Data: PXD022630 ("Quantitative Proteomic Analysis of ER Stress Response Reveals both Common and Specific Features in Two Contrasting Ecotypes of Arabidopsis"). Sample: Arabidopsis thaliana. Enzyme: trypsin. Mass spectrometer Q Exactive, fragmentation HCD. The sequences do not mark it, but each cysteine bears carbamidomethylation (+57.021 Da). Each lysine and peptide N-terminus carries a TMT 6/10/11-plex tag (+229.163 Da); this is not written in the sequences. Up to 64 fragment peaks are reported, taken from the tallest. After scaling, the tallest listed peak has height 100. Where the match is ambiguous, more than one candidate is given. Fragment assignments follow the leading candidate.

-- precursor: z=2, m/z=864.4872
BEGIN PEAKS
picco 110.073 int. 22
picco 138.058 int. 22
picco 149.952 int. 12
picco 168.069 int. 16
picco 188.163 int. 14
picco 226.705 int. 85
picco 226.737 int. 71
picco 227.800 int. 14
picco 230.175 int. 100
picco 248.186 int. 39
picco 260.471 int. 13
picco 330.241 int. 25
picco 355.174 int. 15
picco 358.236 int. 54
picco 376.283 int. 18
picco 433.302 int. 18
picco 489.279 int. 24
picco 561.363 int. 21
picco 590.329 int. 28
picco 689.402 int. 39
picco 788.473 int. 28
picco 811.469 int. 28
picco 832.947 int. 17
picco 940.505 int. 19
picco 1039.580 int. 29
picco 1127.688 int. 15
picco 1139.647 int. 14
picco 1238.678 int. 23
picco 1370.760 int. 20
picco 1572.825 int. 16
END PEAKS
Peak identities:
* 376.283 = y1
* 433.302 = y2
* 561.363 = y4
* 811.469 = y6
* 940.505 = y7
* 1039.580 = y8
* 1370.760 = y11
* 358.236 = b1
* 489.279 = b2
* 590.329 = b3
* 689.402 = b4
* 788.473 = b5
* 1238.678 = b9
* 330.241 = a1
* 230.175 = cleaved tag
Possible peptides:
#1 QMTVVESYAGGK - 99%
Mods: only the fixed ones; Calculated monoisotopic mass: 1726.9330 Da; Precursor error: +15.6 ppm; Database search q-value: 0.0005; Precursor neutral mass: 1726.960 Da; Termini: one end was not made by the enzyme; Order not shown by the fragments: S7-Y8